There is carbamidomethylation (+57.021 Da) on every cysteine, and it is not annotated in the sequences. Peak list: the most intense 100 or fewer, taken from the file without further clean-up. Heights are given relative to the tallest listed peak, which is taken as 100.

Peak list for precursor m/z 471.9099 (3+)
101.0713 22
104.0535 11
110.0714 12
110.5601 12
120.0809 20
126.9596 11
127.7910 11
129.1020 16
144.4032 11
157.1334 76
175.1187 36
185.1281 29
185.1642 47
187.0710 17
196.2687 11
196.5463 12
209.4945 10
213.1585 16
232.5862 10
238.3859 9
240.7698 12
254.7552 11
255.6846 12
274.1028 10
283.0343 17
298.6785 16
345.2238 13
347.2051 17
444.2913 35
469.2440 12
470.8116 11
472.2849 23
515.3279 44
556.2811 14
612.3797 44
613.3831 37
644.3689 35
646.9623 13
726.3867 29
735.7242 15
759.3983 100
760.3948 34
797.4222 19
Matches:
#1 VLGESMAGISHNAK (confidence 0.90)
Modified residues: none; Cleavages seen: 4 of 13; Species: Sparus aurata; Order not fixed by the main ion series: V1-L2, G3-M6, G8-I9, S10-K14
Fragment matches: {"104.0535": "imm M", "110.0714": "imm H", "129.1020": "y1-H2O", "185.1642": "a2", "213.1585": "b2", "556.2811": "y5", "726.3867": "y7", "797.4222": "y8"}
Likely also present: ALDEAVVAR, charge 2, m/z 472.27; its peaks: y1 175.1187, b2 185.1281, y3 345.2238, y4 444.2913, y5 515.3279, y6 644.3689, y7 759.3983

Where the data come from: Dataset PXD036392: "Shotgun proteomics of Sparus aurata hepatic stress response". The biological material was derived from Sparus aurata. Experimental condition: material: liver; trial: hypoxia; time: 48 h. The proteins were cleaved with trypsin. Measurements were performed with Q Exactive as the instrument.